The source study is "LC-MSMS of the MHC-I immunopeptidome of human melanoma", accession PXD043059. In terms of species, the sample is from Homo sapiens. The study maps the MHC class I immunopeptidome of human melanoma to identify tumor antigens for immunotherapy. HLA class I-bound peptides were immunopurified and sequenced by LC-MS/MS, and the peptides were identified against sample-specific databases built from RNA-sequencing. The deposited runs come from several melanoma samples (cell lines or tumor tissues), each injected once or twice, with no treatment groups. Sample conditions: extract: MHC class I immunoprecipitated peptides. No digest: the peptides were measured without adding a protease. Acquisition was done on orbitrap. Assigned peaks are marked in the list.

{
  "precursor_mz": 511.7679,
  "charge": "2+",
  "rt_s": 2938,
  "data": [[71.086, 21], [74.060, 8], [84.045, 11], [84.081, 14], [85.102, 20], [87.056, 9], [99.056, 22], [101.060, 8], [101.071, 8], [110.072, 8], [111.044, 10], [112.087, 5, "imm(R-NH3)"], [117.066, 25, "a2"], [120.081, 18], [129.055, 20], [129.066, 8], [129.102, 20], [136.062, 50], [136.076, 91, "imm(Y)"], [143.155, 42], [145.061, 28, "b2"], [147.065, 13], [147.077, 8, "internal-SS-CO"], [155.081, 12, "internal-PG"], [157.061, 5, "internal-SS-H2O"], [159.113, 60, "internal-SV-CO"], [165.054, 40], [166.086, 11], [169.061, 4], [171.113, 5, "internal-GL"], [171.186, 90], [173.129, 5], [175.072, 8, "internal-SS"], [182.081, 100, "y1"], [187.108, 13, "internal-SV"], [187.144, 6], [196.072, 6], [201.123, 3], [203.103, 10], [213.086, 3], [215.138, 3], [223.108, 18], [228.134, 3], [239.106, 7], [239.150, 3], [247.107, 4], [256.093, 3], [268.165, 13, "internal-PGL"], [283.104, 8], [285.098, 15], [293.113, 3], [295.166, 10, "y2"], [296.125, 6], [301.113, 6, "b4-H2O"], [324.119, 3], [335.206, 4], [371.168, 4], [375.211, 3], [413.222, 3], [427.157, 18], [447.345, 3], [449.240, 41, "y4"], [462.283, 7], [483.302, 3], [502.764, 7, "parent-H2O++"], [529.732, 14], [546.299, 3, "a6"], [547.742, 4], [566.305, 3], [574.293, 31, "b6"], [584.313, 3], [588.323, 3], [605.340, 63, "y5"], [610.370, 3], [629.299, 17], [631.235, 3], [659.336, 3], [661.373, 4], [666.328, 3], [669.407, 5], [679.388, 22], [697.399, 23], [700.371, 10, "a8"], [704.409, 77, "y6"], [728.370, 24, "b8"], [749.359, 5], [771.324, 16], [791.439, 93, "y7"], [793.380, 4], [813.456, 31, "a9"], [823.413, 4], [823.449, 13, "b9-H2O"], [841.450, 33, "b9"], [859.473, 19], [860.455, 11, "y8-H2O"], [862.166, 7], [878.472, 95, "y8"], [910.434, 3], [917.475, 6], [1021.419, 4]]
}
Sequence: GSSSVRPGLY
How sure: confident, 99%
Modified residues: none; Elemental formula: C44H71N13O15; Error: +1.9 ppm; Share of listed intensity explained: 54%; Bonds covered: 7 of 9; Source protein: Huntingtin (HTT, P42858); Protein positions: 1346-1355; Organism: Homo sapiens; Measured neutral mass: 1021.521 Da